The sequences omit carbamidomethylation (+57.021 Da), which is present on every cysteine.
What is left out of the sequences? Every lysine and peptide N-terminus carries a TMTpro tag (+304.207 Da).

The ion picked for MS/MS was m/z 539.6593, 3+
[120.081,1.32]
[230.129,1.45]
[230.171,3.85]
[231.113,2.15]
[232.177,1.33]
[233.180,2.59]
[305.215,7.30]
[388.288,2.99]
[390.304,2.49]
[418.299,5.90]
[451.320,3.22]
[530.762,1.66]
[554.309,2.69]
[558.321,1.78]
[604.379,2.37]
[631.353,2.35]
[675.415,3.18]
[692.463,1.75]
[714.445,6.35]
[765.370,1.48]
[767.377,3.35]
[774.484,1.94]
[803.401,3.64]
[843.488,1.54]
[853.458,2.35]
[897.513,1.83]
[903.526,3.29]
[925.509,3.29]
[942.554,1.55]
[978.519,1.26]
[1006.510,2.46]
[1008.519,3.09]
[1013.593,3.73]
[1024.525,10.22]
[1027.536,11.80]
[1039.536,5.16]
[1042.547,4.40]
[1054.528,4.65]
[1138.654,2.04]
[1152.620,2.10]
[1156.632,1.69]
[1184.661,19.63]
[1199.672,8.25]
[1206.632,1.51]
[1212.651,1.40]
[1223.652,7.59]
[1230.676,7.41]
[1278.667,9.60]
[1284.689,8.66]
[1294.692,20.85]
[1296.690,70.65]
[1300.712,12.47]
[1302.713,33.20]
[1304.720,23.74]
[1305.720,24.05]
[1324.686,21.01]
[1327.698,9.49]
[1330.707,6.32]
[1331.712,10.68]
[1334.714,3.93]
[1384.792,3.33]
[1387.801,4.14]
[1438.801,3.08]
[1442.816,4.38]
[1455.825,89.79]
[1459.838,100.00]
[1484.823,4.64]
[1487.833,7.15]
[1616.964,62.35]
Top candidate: LWAVELQK with a sodium ion in place of a proton (+21.982 Da); the site is not settled
Est. probability: 40%
Not ruled out: none
Measured neutral mass: 1615.956 Da
Annotated peaks:
| m/z | ion |
|---|---|
| 305.215 | tag ion |
| 390.304 | a1 |
| 418.299 | b1 |
| 451.320 | y1 |
| 604.379 | b2 |
| 675.415 | b3 |
| 692.463 | y3 |
| 774.484 | b4 |
| 843.488 | y4 |
| 897.513 | a5 |
| 925.509 | b5 |
| 942.554 | y5 |
| 1013.593 | y6 |
| 1199.672 | y7 |
| 1616.964 | prec |

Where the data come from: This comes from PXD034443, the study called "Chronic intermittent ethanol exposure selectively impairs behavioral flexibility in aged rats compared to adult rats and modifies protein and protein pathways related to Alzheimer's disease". The sample analysed here came from Rattus norvegicus. Sample conditions: material: hippocampus; time: aged (70 weeks old at start); tmt mix: ethanol gavage and water gavage rats; fraction: 5. Proteins were proteolysed with trypsin. Run on Q Exactive HF.